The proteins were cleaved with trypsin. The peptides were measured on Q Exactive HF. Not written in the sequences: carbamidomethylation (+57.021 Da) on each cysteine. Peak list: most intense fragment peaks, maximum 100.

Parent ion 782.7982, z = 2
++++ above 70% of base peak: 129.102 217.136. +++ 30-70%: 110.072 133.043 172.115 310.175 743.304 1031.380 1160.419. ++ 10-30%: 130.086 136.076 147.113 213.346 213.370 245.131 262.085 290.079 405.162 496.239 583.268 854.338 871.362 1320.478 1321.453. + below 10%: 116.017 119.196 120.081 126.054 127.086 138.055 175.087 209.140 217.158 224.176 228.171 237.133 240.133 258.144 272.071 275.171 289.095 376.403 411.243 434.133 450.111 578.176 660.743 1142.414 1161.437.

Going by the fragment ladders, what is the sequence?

In neutral form, the 2+ precursor at m/z 782.7982 has a mass of 1563.582 Da.

y ions, from the C-terminus, starting at water plus a proton (19.018):
y1 147.113: +128.095 = K
y2 310.175: +163.062 = Y
y? 496.239: +186.064 = a gap consistent with W, or A + D, or E + G
y? 583.268: +87.029 = S
y? 743.304: +160.036 = C(+57.02)
y? 871.362: +128.058 = Q
y? 1031.380: +160.018 = C(+57.02)
y? 1160.419: +129.039 = E
Gap between the last y ion and the whole peptide (MH+): 404.17 = a gap of unknown composition

b-ion series, N-terminus onward, starting at 1.007 (a proton):
b2 245.131: +244.124 = a gap consistent with F + P, or L/I + M
b3 405.162: +160.031 = C(+57.02)

Putting the steps together: [gap 244.124]CECQCS[gap 186.064]YK. This is not a full sequence.

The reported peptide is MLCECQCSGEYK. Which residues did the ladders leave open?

244.124: ML, 244.125 by calculation
186.064: GE, 186.064 by calculation
Whole peptide: calculated 1563.583 Da, measured 1563.582.

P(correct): 0.99
Interpreted peaks: 129.102 y1-H2O, 217.136 a2, 133.043 imm(C(cam)), 1031.380 y8, 310.175 y2, 1160.419 y9, 743.304 y6, 290.079 int. CE, 1320.478 y10, 147.113 y1, 405.162 b3, 496.239 y4, 130.086 y1-NH3, 854.338 y7-NH3, 583.268 y5, 871.362 y7, 262.085 int. CE-CO, 245.131 b2, 136.076 imm(Y), 450.111 int. CEC, 289.095 int. CQ, 1142.414 y9-H2O, 272.071 int. CE-H2O, 660.743 y10++, 434.133 int. CSGE